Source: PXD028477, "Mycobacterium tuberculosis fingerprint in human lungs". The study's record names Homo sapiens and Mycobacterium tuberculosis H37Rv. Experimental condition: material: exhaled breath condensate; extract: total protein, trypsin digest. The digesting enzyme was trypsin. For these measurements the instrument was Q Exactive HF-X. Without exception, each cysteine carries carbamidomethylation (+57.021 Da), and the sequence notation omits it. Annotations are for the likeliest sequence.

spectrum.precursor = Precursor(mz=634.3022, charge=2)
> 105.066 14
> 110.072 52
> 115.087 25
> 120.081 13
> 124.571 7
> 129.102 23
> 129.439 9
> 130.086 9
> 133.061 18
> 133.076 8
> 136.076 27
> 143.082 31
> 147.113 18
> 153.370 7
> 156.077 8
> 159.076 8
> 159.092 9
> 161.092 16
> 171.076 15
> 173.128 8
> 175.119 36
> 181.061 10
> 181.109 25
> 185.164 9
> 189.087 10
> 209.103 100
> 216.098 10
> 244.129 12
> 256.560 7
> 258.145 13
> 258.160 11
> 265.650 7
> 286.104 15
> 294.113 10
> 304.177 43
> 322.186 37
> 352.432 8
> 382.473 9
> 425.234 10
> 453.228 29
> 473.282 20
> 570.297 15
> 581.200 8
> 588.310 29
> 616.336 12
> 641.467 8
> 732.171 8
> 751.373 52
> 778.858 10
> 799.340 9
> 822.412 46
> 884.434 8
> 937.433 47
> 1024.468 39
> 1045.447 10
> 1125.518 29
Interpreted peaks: y1 +R (175.119) | y4 +NAL (473.282) | y5 +D (588.310) | y6 +Y (751.373) | y7 +A (822.412) | y8 +D (937.433) | y9 +S (1024.468) | y10 +T (1125.518) | b2 +AA (143.082) | b3 +T (244.129) | y5-H2O (570.297) | a2 (115.087) | immonium Y (136.076)
Suggested sequence: AATSDAYDNALR (almost certain)
Modifications: none
Chemical formula: C52H82N16O21
Share of listed intensity explained: 38%
Cleavages seen: 8 of 11
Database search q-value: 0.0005
Residues the ladder does not order: N9-L11